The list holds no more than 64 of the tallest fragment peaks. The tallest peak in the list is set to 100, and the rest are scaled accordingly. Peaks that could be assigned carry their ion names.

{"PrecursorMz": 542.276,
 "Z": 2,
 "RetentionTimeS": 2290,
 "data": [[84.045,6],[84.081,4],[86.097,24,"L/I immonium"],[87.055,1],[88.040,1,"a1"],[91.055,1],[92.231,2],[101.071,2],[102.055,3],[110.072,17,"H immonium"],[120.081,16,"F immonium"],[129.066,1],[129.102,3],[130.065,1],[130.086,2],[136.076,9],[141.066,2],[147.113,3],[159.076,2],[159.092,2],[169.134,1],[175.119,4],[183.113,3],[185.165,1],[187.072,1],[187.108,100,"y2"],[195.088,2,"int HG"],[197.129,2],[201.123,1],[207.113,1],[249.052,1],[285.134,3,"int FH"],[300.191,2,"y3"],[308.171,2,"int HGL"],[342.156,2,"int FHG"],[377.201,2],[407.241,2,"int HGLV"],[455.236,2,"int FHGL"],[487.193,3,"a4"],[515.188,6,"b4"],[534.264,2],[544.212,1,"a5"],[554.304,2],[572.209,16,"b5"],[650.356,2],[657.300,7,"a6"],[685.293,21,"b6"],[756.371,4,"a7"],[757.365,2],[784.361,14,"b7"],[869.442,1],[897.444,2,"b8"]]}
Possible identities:
1) DDFHGLVLPA, probability 0.95
Modified residues: none
Molecular formula: C50H74N12O15
Bonds covered: 5 of 9
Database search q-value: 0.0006
Protein's organism: Drosophila melanogaster
Cleavage: one end was not made by the enzyme

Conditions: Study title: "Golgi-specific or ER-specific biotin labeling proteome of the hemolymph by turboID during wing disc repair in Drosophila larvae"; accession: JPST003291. Origin (species): Drosophila melanogaster. Sample details: material: larval hemolymph; genotype: fat body Mgat2-V5-TurboID (Golgi-targeted); treatment: wing disc ablation. The digest was prepared with trypsin. For these measurements the instrument was Q Exactive and fragmentation was done by HCD.